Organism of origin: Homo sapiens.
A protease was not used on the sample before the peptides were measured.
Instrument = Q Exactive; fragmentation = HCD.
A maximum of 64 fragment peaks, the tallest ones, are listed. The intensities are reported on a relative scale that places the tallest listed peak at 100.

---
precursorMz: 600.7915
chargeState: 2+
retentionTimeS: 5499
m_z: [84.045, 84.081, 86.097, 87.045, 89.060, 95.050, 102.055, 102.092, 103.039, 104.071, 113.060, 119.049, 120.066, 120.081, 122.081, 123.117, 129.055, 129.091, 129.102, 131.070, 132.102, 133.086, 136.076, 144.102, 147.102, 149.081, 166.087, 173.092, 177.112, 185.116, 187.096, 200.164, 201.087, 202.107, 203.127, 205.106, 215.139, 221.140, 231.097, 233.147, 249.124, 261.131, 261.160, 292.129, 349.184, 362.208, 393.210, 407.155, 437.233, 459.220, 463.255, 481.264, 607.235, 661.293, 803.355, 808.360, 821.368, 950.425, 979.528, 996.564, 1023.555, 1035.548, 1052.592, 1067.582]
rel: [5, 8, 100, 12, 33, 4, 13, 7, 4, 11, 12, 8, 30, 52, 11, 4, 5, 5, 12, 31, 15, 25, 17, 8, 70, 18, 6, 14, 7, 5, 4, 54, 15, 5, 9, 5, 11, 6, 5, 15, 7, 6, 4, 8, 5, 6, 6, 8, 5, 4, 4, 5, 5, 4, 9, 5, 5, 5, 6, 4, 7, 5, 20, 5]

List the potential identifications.
AEYQDLTFLT
Reliability: 0.99

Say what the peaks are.
120.066 = y(1), 233.147 = y(2), 481.264 = y(4), 201.087 = b(2), 607.235 = b(5), 821.368 = b(7), 102.055 = y(1)-H2O, 215.139 = y(2)-H2O, 362.208 = y(3)-H2O, 463.255 = y(4)-H2O, 803.355 = b(7)-H2O, 950.425 = b(8)-H2O, 173.092 = a(2), 407.155 = internal YQD, 84.045 = imm(E-H2O), 86.097 = imm(L/I), 120.081 = imm(F), 136.076 = imm(Y)

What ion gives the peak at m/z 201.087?
That peak, m/z 201.087, is b(2): the first 2 residues (AE), charge 1+.

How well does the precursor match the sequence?
The deviation from the calculated m/z of 600.7928 is -2.1 ppm.

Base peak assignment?
The ion imm(L/I) gives the peak at m/z 86.097; it corresponds to the immonium ion of leucine or isoleucine.